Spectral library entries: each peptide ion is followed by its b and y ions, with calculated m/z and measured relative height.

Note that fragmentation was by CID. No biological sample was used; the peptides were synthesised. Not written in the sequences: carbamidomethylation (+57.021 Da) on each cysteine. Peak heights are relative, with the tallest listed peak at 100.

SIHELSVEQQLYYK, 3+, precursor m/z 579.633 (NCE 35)
201.123	1	b2
234.116	1	b4++
237.123	1	y3++
290.658	1	b5++
310.176	43	y2
334.174	1	b6++
338.182	3	b3
357.695	3	y5++
383.708	11	b7++
421.724	25	y6++
448.230	41	b8++
467.225	6	b4
473.239	70	y3
486.245	20	y7++
512.259	44	b9++
535.779	13	y8++
579.295	1	y9++
580.309	1	b5
586.324	31	y4
632.830	60	b11++
635.838	2	y10++
667.341	18	b6
700.359	11	y11++
714.362	100	b12++
714.382	100	y5
766.409	18	b7
768.888	2	y12++
795.894	48	b13++
825.430	9	y13++
842.441	57	y6
895.452	22	b8
971.483	21	y7
1023.511	3	b9
1070.552	1	y8
1151.569	1	b10
1157.584	1	y9
1264.653	1	b11

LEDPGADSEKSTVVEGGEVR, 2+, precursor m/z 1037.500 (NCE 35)
358.161	1	b3
403.230	1	y3
455.214	1	b4
460.251	1	y4
512.235	1	b5
516.770	1	y10++
517.273	4	y5
521.738	1	b10++
565.254	1	b11++
583.272	1	b6
645.338	1	y12++
646.315	3	y6
665.312	1	b13++
688.854	1	y13++
698.299	1	b7
714.846	1	b14++
745.384	4	y7
746.368	2	y14++
779.368	1	b15++
781.886	1	y15++
785.331	1	b8
844.452	2	y8
858.924	100	y17++
914.374	1	b9
916.437	8	y18++
945.500	2	y9
950.445	1	b19++
980.958	1	y19++
1032.532	1	y10
1042.469	1	b10
1129.501	1	b11
1160.627	3	y11
1230.548	1	b12
1289.670	1	y12
1329.617	1	b13
1376.702	4	y13
1428.685	1	b14
1491.729	1	y14
1557.728	1	b15
1562.766	1	y15
1614.749	1	b16
1619.787	1	y16
1671.771	1	b17
1716.840	1	y17
1800.813	1	b18
1899.882	1	b19

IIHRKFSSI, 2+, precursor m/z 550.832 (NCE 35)
219.134	4	y2
227.175	4	b2
260.671	1	b4++
291.168	1	y5++
306.166	2	y3
324.719	1	b5++
364.234	8	b3
369.219	1	y6++
398.253	14	b6++
437.748	100	y7++
441.769	13	b7++
453.234	3	y4
485.285	33	b8++
494.290	90	y8++
520.335	8	b4
581.329	6	y5
648.430	15	b5
737.430	12	y6
795.499	12	b6
874.489	32	y7
882.531	1	b7
969.563	1	b8
987.573	2	y8

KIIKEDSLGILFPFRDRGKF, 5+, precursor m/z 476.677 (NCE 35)
161.793	1	b4+++
166.086	3	y1
176.105	1	y3++
178.139	1	b3++
204.807	1	b5+++
208.115	1	y5+++
242.186	2	b2
243.150	1	b6+++
254.156	3	y4++
260.149	1	y6+++
272.160	1	b7+++
294.181	1	y2
306.708	1	b5++
309.172	1	y7+++
309.855	1	b8+++
328.862	1	b9+++
341.523	12	y8+++
351.203	2	y3
355.270	19	b3
364.221	11	b6++
390.545	14	y9+++
404.252	1	b11+++
407.737	1	b7++
428.240	25	y10+++
453.275	2	b12+++
463.254	4	y7++
464.279	6	b8++
465.935	4	y11+++
483.365	3	b4
484.942	17	y12+++
492.790	7	b9++
507.304	3	y4
511.780	100	y8++
522.637	9	y13+++
534.648	1	b14+++
549.332	25	b10++
551.647	11	y14+++
585.314	85	y9++
586.682	17	b15+++
605.874	23	b11++
612.408	4	b5
622.331	2	y5
641.856	84	y10++
675.702	6	y17+++
677.058	1	b17+++
679.408	1	b12++
696.065	2	b18+++
698.398	7	y11++
726.909	45	y12++
727.435	45	b6
727.935	14	b13++
751.091	1	y19+++
778.432	1	y6
783.451	2	y13++
801.469	1	b14++
814.467	1	b7
826.967	1	y14++
879.519	1	b15++
884.481	1	y15++
925.500	1	y7
927.551	1	b8
984.572	1	b9
1022.553	1	y8
1097.656	1	b10
1210.741	1	b11

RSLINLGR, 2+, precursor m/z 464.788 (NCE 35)
175.119	46	y1
230.137	1	y4++
232.140	6	y2
235.658	1	b4++
244.140	3	b2
292.679	1	b5++
343.221	1	y6++
345.224	10	y3
349.221	2	b6++
357.224	11	b3
377.732	4	b7++
386.737	1	y7++
459.267	24	y4
470.309	11	b4
572.352	13	y5
584.352	43	b5
685.436	29	y6
697.436	37	b6
754.457	100	b7
772.468	87	y7

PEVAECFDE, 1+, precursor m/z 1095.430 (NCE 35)
326.171	7	b3
397.208	7	b4
410.156	3	y3
526.251	25	b5
570.186	12	y4
686.281	25	b6
699.229	7	y5
770.266	11	y6
833.350	29	b7
869.335	16	y7
948.377	100	b8
998.377	1	y8

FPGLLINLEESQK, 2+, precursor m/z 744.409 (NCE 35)
245.128	2	b2
275.171	2	y2
302.150	8	b3
362.203	13	y3
415.234	14	b4
480.753	1	y8++
491.246	15	y4
528.318	30	b5
537.295	2	y9++
593.838	1	y10++
620.289	24	y5
622.348	2	y11++
641.402	30	b6
670.875	49	y12++
733.373	17	y6
755.445	5	b7
847.416	83	y7
868.529	7	b8
960.500	100	y8
997.572	14	b9
1073.584	83	y9
1126.614	13	b10
1186.668	6	y10
1213.646	2	b11
1243.689	32	y11
1340.742	2	y12
1341.705	7	b12

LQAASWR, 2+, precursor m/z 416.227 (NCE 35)
175.119	2	y1
242.150	43	b2
260.137	1	y4++
313.187	11	b3
359.685	11	y6++
361.198	2	y2
384.224	3	b4
448.230	6	y3
471.256	1	b5
519.267	16	y4
590.305	100	y5
657.336	1	b6
718.363	2	y6

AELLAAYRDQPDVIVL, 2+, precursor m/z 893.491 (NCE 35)
314.171	1	b3
344.254	3	y3
427.255	1	b4
443.323	1	y4
498.292	1	b5
502.264	1	b9++
527.798	1	y9++
558.350	1	y5
566.293	1	b10++
569.329	2	b6
614.820	1	b11++
644.848	1	y11++
655.403	19	y6
672.333	6	b12++
721.867	68	b13++
732.393	3	b7
736.909	1	y13++
778.409	100	b14++
783.461	2	y7
793.451	1	y14++
827.944	78	b15++
888.494	1	b8
1003.521	3	b9
1054.589	4	y9
1131.579	48	b10
1217.652	3	y10
1228.632	1	b11
1288.690	2	y11
1343.659	4	b12
1359.727	1	y12
1442.727	18	b13
1472.811	1	y13
1555.812	6	b14
1585.895	1	y14
1654.880	1	b15

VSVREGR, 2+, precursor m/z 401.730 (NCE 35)
175.119	100	y1
187.108	2	b2
232.140	17	y2
259.146	1	y4++
286.164	3	b5++
286.176	3	b3
308.680	1	y5++
352.196	4	y6++
361.183	3	y3
442.277	2	b4
517.284	1	y4
571.320	14	b5
616.353	1	y5
628.341	3	b6
703.385	1	y6

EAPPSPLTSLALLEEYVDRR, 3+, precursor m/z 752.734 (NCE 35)
273.161	1	y4++
298.140	1	b3
331.220	1	y2
354.693	1	y5++
395.193	1	b4
419.214	1	y6++
446.247	2	y3
482.225	1	b5
540.278	1	y8++
579.277	1	b6
596.820	1	y9++
632.338	1	y10++
692.361	1	b7
708.379	1	y5
732.396	2	y12++
782.920	4	y13++
793.409	1	b8
837.421	1	y6
839.462	2	y14++
880.441	1	b9
887.989	100	y15++
931.505	10	y16++
966.464	1	y7
980.031	61	y17++
1028.557	21	y18++
1041.541	1	b19++
1064.562	1	b11
1079.548	1	y8
1177.646	1	b12
1192.632	1	y9
1263.669	1	y10
1290.730	1	b13
1376.753	1	y11
1463.785	1	y12
1925.974	1	b18

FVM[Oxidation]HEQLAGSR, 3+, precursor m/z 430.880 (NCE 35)
131.579	1	y2++
160.090	1	y3++
175.119	2	y1
195.608	2	y4++
247.144	15	b2
252.150	4	y5++
262.151	3	y2
266.123	1	b4++
316.180	1	y6++
319.172	47	y3
330.644	3	b5++
380.701	10	y7++
390.210	66	y4
394.180	4	b3
394.673	17	b6++
449.230	7	y8++
451.215	15	b7++
486.734	13	b8++
503.294	24	y5
515.245	3	b9++
522.748	100	y9++
531.238	4	b4
558.761	1	b10++
572.282	29	y10++
631.352	2	y6
660.281	3	b5
760.395	2	y7
788.340	10	b6
897.454	1	y8
901.424	2	b7

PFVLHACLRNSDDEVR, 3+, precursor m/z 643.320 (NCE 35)
202.119	1	y3++
245.128	20	b2
274.187	22	y2
317.146	1	y5++
344.197	21	b3
360.662	1	y6++
403.230	10	y3
413.207	1	b7++
417.683	2	y7++
457.281	6	b4
469.749	1	b8++
495.734	4	y8++
518.257	16	y4
547.800	6	b9++
552.276	3	y9++
594.340	12	b5
604.821	1	b10++
632.291	18	y10++
633.284	6	y5
648.338	1	b11++
665.377	4	b6
667.810	44	y11++
705.851	17	b12++
720.316	1	y6
736.339	100	y12++
763.364	18	b13++
792.881	96	y13++
825.408	3	b7
827.886	56	b14++
834.359	5	y7
842.415	96	y14++
877.420	8	b15++
915.949	32	y15++
938.492	2	b8
990.460	1	y8
1094.593	1	b9
1103.544	1	y9
1410.695	1	b12
1471.671	1	y12

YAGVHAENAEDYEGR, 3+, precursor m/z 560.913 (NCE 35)
175.119	1	y1
181.095	1	y3++
232.140	13	y2
235.108	12	b2
262.627	3	y4++
292.129	1	b3
300.150	1	b6++
320.140	3	y5++
361.183	24	y3
364.672	2	b7++
384.662	4	y6++
391.198	2	b4
420.180	7	y7++
421.693	8	b8++
457.212	17	b9++
477.202	5	y8++
521.733	59	b10++
524.246	41	y4
528.257	5	b5
541.723	15	y9++
577.241	2	y10++
579.247	33	b11++
599.294	4	b6
639.273	100	y5
645.771	5	y11++
660.778	10	b12++
695.305	1	y12++
723.816	95	y13++
725.299	9	b13++
728.336	7	b7
753.810	3	b14++
759.334	24	y14++
768.316	41	y6
839.353	6	y7
842.379	9	b8
913.416	18	b9
953.396	2	y8
1042.459	6	b10
1082.438	1	y9
1153.476	1	y10
1157.486	4	b11
1320.549	1	b12